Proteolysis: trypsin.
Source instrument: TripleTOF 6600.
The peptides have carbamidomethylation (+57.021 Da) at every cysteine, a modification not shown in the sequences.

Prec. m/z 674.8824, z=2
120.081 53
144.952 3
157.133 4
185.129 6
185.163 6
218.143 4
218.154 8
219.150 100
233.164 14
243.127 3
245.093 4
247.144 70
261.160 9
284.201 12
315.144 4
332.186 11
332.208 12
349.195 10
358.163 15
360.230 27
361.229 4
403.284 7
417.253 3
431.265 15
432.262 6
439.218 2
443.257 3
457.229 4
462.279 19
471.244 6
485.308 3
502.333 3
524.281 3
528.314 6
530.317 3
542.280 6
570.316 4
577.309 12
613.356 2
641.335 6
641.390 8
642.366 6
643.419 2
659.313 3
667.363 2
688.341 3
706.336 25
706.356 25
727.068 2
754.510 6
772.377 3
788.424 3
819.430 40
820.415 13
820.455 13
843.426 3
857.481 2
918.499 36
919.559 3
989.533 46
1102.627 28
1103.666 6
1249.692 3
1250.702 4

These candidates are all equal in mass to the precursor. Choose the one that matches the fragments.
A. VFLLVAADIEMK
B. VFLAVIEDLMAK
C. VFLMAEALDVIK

B; VFLAVIEDLMAK. Matches among the b and y ions: 7 for A, 14 for B and 5 for C.

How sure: firm
Identified fragments:
ion	m/z
y2 +AK	218.154
y3 +M	349.195
y4 +L	462.279
y5 +D	577.309
y6 +E	706.336
y7 +I	819.430
y8 +V	918.499
y9 +A	989.533
y10 +L	1102.627
y11 +F	1249.692
b2 +VF	247.144
b3 +L	360.230
b4 +A	431.265
b6 +VI	643.419
y6-18	688.341
a2	219.150
int. LA-28	157.133
int. LA	185.129
int. FL-28	233.164
int. FL	261.160
int. LAV	284.201
int. IED	358.163
int. VIED	457.229
int. IEDL	471.244
imm(F)	120.081
b3 iso1	361.229
b4 iso1	432.262
y11 iso1	1250.702